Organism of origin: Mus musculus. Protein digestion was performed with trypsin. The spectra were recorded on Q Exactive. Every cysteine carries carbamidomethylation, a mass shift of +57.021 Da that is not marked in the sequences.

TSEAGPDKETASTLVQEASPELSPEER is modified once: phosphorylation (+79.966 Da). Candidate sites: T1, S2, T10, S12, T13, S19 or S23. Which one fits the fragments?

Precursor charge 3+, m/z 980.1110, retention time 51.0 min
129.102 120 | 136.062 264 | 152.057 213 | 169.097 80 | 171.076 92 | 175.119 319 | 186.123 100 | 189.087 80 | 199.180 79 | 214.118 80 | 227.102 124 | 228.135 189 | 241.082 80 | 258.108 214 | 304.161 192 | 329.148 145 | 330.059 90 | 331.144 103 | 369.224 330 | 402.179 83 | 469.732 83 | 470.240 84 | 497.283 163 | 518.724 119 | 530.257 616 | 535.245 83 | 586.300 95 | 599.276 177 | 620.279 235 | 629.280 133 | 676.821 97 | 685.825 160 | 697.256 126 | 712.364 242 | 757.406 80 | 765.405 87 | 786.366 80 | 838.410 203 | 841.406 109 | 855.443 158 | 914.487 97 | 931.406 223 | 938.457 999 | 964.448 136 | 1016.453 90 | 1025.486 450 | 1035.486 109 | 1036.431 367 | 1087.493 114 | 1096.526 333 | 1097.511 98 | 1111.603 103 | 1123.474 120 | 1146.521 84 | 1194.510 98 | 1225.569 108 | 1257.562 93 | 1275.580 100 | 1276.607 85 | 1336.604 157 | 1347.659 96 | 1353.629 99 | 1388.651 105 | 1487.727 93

The modification is on S23: TSEAGPDKETASTLVQEASPELS(ph)PEER. For y8(2+) at 518.724, y5 at 697.256 and y8 at 1036.431, S23 gives a match and placement on S19 gives none. Modification at S23 explains y5 at 697.256, y8 at 1036.431 and y9 at 1123.474; modification at T13 does not. On the basis of y5 at 697.256, y8 at 1036.431 and y9 at 1123.474, the site that fits is S23, not S12.

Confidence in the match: very strong, 99%
What each peak is: 175.119 = y1; 304.161 = y2; 530.257 = y4; 697.256 = y5; 1036.431 = y8; 518.724 = y8(2+); 1123.474 = y9; 1194.510 = y10; 189.087 = b2; 786.366 = b8; 1016.453 = b10; 1087.493 = b11; 1275.580 = b13; 1388.651 = b14; 1487.727 = b15; 599.276 = y5-H3PO4; 712.364 = y6-H3PO4; 841.406 = y7-H3PO4; 938.457 = y8-H3PO4; 469.732 = y8-H3PO4(2+); 1025.486 = y9-H3PO4; 1096.526 = y10-H3PO4; 1225.569 = y11-H3PO4; 1353.629 = y12-H3PO4; 171.076 = b2-H2O; 535.245 = b11-H2O(2+); 1257.562 = b13-H2O; 629.280 = b13-H2O(2+); 685.825 = b14-H2O(2+); 227.102 = internal-PE; 228.135 = internal-VQ; 258.108 = internal-QE; 329.148 = internal-QEA